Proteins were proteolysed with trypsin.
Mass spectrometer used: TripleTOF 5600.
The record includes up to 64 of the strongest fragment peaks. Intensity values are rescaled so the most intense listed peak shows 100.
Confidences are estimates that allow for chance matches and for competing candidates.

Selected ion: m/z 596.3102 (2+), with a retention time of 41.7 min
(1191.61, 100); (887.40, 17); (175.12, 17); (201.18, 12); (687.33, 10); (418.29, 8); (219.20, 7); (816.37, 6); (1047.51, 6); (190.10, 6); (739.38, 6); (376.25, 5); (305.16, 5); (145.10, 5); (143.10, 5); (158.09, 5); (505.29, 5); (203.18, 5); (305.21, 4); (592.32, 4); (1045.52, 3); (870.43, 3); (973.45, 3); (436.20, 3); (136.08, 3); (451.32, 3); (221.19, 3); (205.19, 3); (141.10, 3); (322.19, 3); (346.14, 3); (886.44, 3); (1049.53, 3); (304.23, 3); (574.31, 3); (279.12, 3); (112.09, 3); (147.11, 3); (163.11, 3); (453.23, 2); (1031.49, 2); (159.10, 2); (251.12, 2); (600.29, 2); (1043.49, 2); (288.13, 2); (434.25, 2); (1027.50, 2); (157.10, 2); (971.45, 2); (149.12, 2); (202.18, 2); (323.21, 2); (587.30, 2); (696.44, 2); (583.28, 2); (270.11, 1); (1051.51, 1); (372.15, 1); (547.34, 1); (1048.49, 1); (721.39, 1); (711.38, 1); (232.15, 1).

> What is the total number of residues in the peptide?
7 residues long.

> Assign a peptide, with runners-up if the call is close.
(itraq8)-AESFMFR (0.99)

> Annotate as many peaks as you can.
y1 = 175.12 | y3 = 453.23 | y4 = 600.29 | y5 = 687.33 | y6 = 816.37 | b1 = 376.25 | b2 = 505.29 | b3 = 592.32 | b4 = 739.38 | b5 = 870.43 | y1-17 = 158.09 | y2-17 = 305.16 | y3-17 = 436.20 | y4-17 = 583.28 | b3-18 = 574.31 | prec-18^2+ = 587.30 | prec = 1191.61 | Imm-R-17 = 112.09 | tag ion = 305.21

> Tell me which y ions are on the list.
y1, y3, y4, y5 and y6.

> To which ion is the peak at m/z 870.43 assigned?
At m/z 870.43: b5, corresponding to the first 5 residues (AESFM), charge 1+.

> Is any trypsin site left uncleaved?
There are none.